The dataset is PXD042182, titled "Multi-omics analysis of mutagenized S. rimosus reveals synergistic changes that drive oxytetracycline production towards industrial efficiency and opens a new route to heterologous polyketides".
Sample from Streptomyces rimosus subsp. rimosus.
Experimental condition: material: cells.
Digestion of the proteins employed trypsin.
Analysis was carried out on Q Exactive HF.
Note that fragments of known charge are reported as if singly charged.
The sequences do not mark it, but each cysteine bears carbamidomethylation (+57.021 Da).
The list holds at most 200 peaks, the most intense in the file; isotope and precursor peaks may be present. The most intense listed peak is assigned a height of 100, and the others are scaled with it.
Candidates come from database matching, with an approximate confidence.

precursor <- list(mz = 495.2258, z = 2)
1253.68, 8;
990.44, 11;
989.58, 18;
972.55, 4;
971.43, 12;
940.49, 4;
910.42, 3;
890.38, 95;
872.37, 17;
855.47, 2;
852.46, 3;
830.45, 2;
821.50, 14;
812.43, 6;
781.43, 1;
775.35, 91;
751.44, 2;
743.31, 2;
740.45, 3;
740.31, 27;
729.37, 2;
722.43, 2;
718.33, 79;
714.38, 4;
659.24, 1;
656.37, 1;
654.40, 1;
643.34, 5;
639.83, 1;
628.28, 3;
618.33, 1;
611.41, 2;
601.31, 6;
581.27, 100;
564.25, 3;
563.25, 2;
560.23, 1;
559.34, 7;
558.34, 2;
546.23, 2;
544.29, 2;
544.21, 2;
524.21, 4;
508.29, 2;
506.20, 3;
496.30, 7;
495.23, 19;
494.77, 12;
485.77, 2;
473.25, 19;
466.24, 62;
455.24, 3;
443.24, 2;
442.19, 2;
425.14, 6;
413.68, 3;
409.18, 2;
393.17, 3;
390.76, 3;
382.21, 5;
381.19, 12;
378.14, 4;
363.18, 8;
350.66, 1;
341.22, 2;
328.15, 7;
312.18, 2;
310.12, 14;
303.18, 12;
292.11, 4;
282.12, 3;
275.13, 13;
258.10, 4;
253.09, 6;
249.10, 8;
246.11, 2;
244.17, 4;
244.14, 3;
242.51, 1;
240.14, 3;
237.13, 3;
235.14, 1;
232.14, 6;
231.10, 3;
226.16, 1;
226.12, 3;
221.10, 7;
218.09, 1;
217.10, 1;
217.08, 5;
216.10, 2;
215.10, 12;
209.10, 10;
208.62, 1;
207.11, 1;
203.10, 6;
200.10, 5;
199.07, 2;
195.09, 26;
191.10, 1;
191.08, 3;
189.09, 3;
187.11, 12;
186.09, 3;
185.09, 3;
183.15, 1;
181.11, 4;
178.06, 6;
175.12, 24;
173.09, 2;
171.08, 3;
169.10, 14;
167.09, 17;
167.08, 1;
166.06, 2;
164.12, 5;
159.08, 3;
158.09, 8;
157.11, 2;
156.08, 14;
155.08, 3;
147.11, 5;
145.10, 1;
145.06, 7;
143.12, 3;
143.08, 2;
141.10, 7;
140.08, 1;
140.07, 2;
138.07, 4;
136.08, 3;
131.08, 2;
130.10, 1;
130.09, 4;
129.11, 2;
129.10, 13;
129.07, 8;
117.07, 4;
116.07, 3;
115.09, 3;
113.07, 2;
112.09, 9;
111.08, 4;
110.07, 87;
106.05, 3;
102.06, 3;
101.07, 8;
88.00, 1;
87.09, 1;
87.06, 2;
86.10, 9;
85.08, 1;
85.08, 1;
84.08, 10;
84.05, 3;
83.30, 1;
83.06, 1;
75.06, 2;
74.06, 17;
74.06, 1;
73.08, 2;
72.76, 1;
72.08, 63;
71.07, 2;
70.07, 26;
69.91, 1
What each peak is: 175.12: y1+, 232.14: y2+, 303.18: y3+, 466.24: y4+, 581.27: y5+, 718.33: y6+, 775.35: y7+, 890.38: y8+, 215.10: b2+, 409.18: b4+, 524.21: b5+, 157.11: y1-H2O+, 158.09: y1-NH3+, 564.25: y5-NH3+, 350.66: y6-H2O++, 872.37: y8-H2O+, 506.20: b5-H2O+, 187.11: a2+, 381.19: a4+, 101.07: internal AG-CO, 129.07: internal AG, 167.09: internal GH-CO, 195.09: internal GH, 253.09: internal HD, 310.12: internal DGH, 425.14: internal DGHD, 72.08: imm V, 110.07: imm H, 112.09: imm R-NH3, 136.08: imm Y, 73.08: imm V M+1, 111.08: imm H M+1
Leading candidate: VDGHDYAGR
Probability: 0.99
Elemental formula: C41H60N14O15
Explained intensity: 58%
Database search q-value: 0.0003
Organism: Streptomyces rimosus
Residues whose order the peaks leave open: none